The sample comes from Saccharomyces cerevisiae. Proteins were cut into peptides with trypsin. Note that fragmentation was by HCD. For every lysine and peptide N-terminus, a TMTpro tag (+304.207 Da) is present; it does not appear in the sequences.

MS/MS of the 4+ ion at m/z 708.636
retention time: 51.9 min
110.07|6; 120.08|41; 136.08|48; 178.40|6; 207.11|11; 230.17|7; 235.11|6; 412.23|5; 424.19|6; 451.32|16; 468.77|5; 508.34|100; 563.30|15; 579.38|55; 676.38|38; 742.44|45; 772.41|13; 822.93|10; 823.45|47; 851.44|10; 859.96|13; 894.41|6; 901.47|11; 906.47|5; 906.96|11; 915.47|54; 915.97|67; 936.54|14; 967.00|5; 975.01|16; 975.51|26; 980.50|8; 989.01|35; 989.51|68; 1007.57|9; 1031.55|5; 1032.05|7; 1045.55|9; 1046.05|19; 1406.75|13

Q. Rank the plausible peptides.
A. EEIFIANEGVHTGQFIYAGK
Confidence: confident

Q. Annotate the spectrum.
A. 110.07 (imm(H)); 120.08 (imm(F)); 136.08 (imm(Y)); 207.11 (internal YA-CO); 235.11 (internal YA); 424.19 (internal HTGQ); 451.32 (y1); 508.34 (y2); 563.30 (b2); 579.38 (y3); 676.38 (b3); 742.44 (y4); 772.41 (b11^2); 822.93 (b12^2); 823.45 (b4); 851.44 (b13^2); 906.47 (b14-H2O^2); 906.96 (b14-NH3^2); 915.47 (b14^2); 915.97 (b14^2 iso1); 936.54 (b5); 980.50 (b15-NH3^2); 989.01 (b15^2); 989.51 (b15^2 iso1); 1007.57 (b6); 1045.55 (b16^2); 1046.05 (b16^2 iso1); 1406.75 (b10)